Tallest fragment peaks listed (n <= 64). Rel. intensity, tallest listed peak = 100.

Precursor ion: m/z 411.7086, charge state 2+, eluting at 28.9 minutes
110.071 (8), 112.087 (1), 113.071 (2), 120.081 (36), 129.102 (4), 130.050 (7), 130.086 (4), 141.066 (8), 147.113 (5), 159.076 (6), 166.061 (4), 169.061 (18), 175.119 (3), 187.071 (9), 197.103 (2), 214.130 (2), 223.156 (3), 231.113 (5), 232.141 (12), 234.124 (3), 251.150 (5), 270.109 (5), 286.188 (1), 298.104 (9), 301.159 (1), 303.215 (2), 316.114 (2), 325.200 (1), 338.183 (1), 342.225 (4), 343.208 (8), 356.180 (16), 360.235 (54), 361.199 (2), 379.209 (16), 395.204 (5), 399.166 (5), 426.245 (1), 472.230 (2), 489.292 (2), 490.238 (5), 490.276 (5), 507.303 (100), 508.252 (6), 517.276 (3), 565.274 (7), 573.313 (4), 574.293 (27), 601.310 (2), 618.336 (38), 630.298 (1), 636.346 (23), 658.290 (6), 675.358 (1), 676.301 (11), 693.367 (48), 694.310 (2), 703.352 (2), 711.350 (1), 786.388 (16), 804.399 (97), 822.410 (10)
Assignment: EGEFGRK
Probability: 99%
Calculated monoisotopic mass: 821.4032 Da; Error: -0.6 ppm; Explained intensity: 60%; Observed mass: 821.403 Da; Residues the ladder does not order: none
Assigned peaks: 112.087 = imm R-NH3, 120.081 = imm F, 129.102 = y1-H2O, 130.086 = y1-NH3, 147.113 = y1, 159.076 = a2, 169.061 = b2-H2O, 187.071 = b2, 214.130 = internal GR, 286.188 = y2-NH3, 298.104 = b3-H2O, 303.215 = y2, 316.114 = b3, 338.183 = y6-H2O^2, 342.225 = y3-H2O, 343.208 = y3-NH3, 360.235 = y3, 361.199 = internal FGR, 489.292 = y4-H2O, 490.238 = internal EFGR, 490.276 = y4-NH3, 507.303 = y4, 618.336 = y5-H2O, 636.346 = y5, 658.290 = b6-H2O, 675.358 = y6-H2O, 676.301 = b6, 693.367 = y6, 822.410 = precursor

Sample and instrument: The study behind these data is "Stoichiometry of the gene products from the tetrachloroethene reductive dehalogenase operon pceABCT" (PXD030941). Cleavage enzyme: trypsin. The experiment used Orbitrap Exploris 480 as its mass spectrometer.